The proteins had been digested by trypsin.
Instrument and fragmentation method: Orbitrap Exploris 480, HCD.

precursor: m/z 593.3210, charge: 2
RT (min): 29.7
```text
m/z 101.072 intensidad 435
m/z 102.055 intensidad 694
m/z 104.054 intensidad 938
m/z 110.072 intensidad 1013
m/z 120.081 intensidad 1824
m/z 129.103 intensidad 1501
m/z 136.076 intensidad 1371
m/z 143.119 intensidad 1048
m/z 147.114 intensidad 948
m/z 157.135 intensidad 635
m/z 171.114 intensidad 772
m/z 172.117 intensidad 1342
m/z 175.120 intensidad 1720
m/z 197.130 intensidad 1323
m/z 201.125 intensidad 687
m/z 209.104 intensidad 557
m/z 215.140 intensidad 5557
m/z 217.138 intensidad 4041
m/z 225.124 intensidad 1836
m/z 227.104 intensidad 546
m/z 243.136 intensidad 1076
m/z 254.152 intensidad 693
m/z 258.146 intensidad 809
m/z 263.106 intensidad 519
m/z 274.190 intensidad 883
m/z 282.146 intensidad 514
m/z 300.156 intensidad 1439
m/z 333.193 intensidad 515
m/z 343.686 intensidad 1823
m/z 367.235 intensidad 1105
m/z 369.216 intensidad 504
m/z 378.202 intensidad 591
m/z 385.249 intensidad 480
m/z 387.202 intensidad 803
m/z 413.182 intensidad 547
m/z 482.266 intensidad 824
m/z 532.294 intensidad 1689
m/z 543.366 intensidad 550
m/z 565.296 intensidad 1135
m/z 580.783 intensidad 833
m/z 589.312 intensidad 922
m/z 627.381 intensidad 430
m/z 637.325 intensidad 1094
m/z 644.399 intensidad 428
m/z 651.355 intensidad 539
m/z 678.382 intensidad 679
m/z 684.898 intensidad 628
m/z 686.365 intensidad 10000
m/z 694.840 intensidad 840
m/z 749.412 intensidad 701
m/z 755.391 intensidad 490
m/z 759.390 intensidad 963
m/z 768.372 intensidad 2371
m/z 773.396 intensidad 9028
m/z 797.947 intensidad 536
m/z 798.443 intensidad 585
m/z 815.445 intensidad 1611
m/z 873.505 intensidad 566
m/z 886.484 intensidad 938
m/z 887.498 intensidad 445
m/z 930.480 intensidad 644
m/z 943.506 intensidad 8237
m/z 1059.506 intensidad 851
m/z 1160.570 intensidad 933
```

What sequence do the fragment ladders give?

The precursor at m/z 593.3210 with charge 2+ has a neutral mass of 1184.627 Da.

Reading from the C-terminal end, the y series starts at water plus a proton (19.018):
y1 175.120: +156.102 = R
y2 274.190: +99.070 = V
y4 589.312: +315.122 = a gap, perhaps E + W
y5 686.365: +97.053 = P
y6 773.396: +87.031 = S
y7 886.484: +113.088 = L/I
y8 943.506: +57.022 = G
Interval from the last y ion to the full peptide (MH+): 242.13 = a gap, perhaps E + L/I, or K + N

In the b series, reading runs from the N-terminus and begins at a proton (1.007):
b2 243.136: +242.129 = a gap, perhaps E + L/I, or K + N
b3 300.156: +57.020 = G

That gives (242.129 Da)GLSP(315.122 Da)VR; these steps do not settle the rest. L stands for leucine or isoleucine, which have the same mass.

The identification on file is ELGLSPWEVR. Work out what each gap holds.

Gap 242.129 -> EL (242.127)
Gap 315.122 -> WE (315.122)
The peptide's calculated mass is 1184.619 Da.

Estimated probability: 0.99
Fragment annotation: 686.365 [y(5)], 773.396 [y(6)], 943.506 [y(8)], 215.140 [a(2)], 225.124 [b(2)-H2O], 343.686 [y(5)++], 175.120 [y(1)], 300.156 [b(3)], 243.136 [b(2)], 143.119 [internal LG-CO], 886.484 [y(7)], 589.312 [y(4)], 274.190 [y(2)], 482.266 [b(5)-H2O], 258.146 [internal GLS], 387.202 [y(6)++], 171.114 [internal LG], 102.055 [a(1)], 201.125 [internal LS], 378.202 [y(6)-H2O++], 413.182 [internal PWE], 282.146 [b(3)-H2O], 755.391 [y(6)-H2O]
Apparently also in the isolation window: MIFDLTEDHIMMRK, charge 3, m/z 593.96; its peaks: 147.114 [y(1)], 565.296 [y(4)], 678.382 [y(5)], 815.445 [y(6)], 1059.506 [y(8)]